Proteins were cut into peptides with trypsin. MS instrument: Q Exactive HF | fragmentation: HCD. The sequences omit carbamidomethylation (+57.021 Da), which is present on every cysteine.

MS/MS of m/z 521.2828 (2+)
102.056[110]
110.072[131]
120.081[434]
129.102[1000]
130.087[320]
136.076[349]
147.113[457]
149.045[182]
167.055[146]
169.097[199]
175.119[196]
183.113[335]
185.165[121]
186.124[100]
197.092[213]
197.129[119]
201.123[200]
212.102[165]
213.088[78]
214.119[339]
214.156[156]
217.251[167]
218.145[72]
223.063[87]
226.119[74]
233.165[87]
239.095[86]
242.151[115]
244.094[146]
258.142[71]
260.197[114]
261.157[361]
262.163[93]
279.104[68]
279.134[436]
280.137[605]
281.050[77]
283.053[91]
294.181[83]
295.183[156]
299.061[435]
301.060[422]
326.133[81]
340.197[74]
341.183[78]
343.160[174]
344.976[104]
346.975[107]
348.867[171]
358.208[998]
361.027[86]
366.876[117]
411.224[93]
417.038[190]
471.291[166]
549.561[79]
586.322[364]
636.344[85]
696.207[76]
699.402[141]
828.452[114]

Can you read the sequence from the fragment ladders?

Converting the precursor at m/z 521.2828 (2+) to neutral mass gives 1040.551 Da.

y ladder, starting at 19.018 for water plus a proton, read from the C-terminus:
y1 147.113: +128.095 = K
y2 261.157: +114.044 = N
y3 358.208: +97.051 = P
y4 471.291: +113.083 = L/I
y5 586.322: +115.031 = D
y6 699.402: +113.080 = L/I
y7 828.452: +129.050 = E
Interval from the last y ion to the full peptide (MH+): 213.11 = perhaps G + R, or N + V (order unknown)

b ions: N-terminus first, starting mass one proton (1.007):
b2 214.119: +213.112 = perhaps G + R, or N + V (order unknown)
b3 343.160: +129.041 = E

From these steps alone: <213.112>ELDLPNK. I and L are not distinguished.

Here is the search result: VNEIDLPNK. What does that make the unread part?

213.112: VN, 213.111 by calculation
Its calculated mass is 1040.550 Da, and the precursor gives 1040.551.

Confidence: 99%
Fragment annotation:
102.06 imm. E
129.10 y(1)-H2O
130.09 y(1)-NH3
147.11 y(1)
186.12 a(2)
197.09 b(2)-NH3
214.12 b(2)
261.16 y(2)
326.13 b(3)-NH3
340.20 y(3)-H2O
341.18 y(3)-NH3
343.16 b(3)
358.21 y(3)
471.29 y(4)
586.32 y(5)
699.40 y(6)
828.45 y(7)